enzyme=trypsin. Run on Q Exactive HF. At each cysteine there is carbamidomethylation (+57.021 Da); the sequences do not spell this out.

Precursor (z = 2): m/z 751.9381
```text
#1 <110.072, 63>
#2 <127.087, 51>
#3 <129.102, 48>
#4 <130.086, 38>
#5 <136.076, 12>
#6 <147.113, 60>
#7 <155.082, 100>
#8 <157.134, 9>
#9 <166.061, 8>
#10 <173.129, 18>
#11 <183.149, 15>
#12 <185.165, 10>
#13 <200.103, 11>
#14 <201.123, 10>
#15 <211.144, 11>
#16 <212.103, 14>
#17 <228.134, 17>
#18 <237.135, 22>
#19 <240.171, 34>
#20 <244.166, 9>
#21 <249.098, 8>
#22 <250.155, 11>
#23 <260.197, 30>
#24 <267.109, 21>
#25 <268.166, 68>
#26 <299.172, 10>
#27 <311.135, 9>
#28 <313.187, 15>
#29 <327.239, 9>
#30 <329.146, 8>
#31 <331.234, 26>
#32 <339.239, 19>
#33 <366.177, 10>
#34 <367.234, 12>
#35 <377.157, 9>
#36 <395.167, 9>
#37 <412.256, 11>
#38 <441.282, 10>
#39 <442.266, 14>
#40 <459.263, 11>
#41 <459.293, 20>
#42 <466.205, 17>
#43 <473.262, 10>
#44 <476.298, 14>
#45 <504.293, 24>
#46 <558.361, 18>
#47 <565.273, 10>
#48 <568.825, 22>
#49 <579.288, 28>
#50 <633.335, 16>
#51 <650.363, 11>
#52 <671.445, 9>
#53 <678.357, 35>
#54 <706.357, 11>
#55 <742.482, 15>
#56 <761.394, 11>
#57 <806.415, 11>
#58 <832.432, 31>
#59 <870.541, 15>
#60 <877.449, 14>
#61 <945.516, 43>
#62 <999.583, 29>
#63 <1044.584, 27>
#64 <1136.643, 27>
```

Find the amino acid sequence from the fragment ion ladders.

The precursor ion (m/z 751.9381, charge 2+) has a neutral mass of 1501.862 Da.

y ions read from the C-terminal end; the starting point is water plus a proton (19.018):
y1 147.113: +128.095 = K
y2 260.197: +113.084 = L/I
y3 331.234: +71.037 = A
y4 459.293: +128.059 = Q
y5 558.361: +99.068 = V
y6 671.445: +113.084 = L/I
y7 742.482: +71.037 = A
y8 870.541: +128.059 = Q
y9 999.583: +129.042 = E
y10 1136.643: +137.060 = H
Interval from the last y ion to the full peptide (MH+): 366.23 = an unread stretch

Series: b; read from: N-terminus; start: a proton (1.007):
b2 155.082: +154.075 = tentatively G + P, order unknown
b3 268.166: +113.084 = L/I
b4 367.234: +99.068 = V
b5 504.293: +137.059 = H
b6 633.335: +129.042 = E
b7 761.394: +128.059 = Q
b8 832.432: +71.038 = A
b9 945.516: +113.084 = L/I
b10 1044.584: +99.068 = V

That gives <154.075>LVHEQALVQALK; these steps do not settle the rest. Leu and Ile weigh the same, so both are written L.

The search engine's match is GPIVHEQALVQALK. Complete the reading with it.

The gap of 154.075 is GP, calculated 154.074.
The whole peptide comes to 1501.862 Da, against 1501.862 measured.

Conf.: confident, 99%
Assignments:
m/z 155.082: b2
m/z 268.166: b3
m/z 110.072: Imm-H
m/z 147.113: y1
m/z 127.087: a2
m/z 129.102: y1-H2O
m/z 945.516: b9
m/z 130.086: y1-NH3
m/z 240.171: a3
m/z 832.432: b8
m/z 260.197: y2
m/z 999.583: y9
m/z 1136.643: y10
m/z 1044.584: b10
m/z 331.234: y3
m/z 504.293: b5
m/z 237.135: internal-VH
m/z 568.825: y10²⁺
m/z 267.109: internal-HE
m/z 459.293: y4
m/z 339.239: a4
m/z 558.361: y5
m/z 466.205: internal-HEQA
m/z 228.134: internal-VQ
m/z 633.335: b6
m/z 742.482: y7
m/z 183.149: internal-PI-CO
m/z 313.187: internal-QAL
m/z 870.541: y8
m/z 442.266: y4-NH3
m/z 476.298: a5
m/z 367.234: b4
m/z 200.103: internal-QA
m/z 211.144: internal-PI
m/z 250.155: b3-H2O
m/z 761.394: b7
m/z 412.256: internal-QALV
m/z 441.282: y4-H2O
m/z 299.172: internal-VQA
m/z 366.177: internal-VHE
m/z 473.262: b9²⁺
m/z 671.445: y6
m/z 395.167: internal-HEQ
m/z 377.157: internal-HEQ-H2O
m/z 311.135: internal-EQA-H2O
m/z 249.098: internal-HE-H2O
m/z 329.146: internal-EQA